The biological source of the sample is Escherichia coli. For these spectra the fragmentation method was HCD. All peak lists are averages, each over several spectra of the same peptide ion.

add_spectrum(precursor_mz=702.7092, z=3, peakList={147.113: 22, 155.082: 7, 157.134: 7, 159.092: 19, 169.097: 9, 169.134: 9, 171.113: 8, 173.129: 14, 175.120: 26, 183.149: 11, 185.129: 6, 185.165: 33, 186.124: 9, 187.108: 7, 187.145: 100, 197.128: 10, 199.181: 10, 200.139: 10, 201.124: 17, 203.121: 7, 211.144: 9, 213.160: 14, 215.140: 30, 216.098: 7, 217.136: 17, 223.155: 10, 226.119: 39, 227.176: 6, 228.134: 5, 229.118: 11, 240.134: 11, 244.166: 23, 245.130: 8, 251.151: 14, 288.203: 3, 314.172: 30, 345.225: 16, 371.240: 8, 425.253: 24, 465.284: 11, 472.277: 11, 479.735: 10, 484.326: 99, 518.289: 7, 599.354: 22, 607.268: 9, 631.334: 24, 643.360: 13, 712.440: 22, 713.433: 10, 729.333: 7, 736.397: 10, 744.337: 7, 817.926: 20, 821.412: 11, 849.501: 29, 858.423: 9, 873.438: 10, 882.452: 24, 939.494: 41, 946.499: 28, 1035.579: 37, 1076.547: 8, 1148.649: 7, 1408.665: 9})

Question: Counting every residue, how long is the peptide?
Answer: It has 17 residues.

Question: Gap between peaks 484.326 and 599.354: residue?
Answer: With a residue mass of 115.027, aspartate (D) matches the gap of 115.028.

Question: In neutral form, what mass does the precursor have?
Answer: 2105.106 Da, found by subtracting 1.00728 from the m/z and multiplying the difference by 3.

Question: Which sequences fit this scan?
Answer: TIKEYADHIWHIDPVRL
Estimated probability: 99%

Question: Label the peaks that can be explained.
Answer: [(159.092, "imm(W)"), (187.145, "a2"), (197.128, "b2-H2O"), (201.124, "int ID-CO"), (215.140, "b2"), (223.155, "int HI-CO"), (228.134, "b4-NH3²⁺"), (229.118, "int ID"), (251.151, "int HI"), (288.203, "y2"), (425.253, "y7²⁺"), (472.277, "b4"), (479.735, "b8²⁺"), (484.326, "y4"), (518.289, "y8²⁺"), (599.354, "y5"), (631.334, "y15³⁺"), (643.360, "y10²⁺"), (712.440, "y6"), (713.433, "y6+i"), (736.397, "y12²⁺"), (817.926, "y13²⁺"), (821.412, "b7"), (849.501, "y7"), (873.438, "y14-H2O²⁺"), (882.452, "y14²⁺"), (946.499, "y15²⁺"), (1035.579, "y8"), (1148.649, "y9")]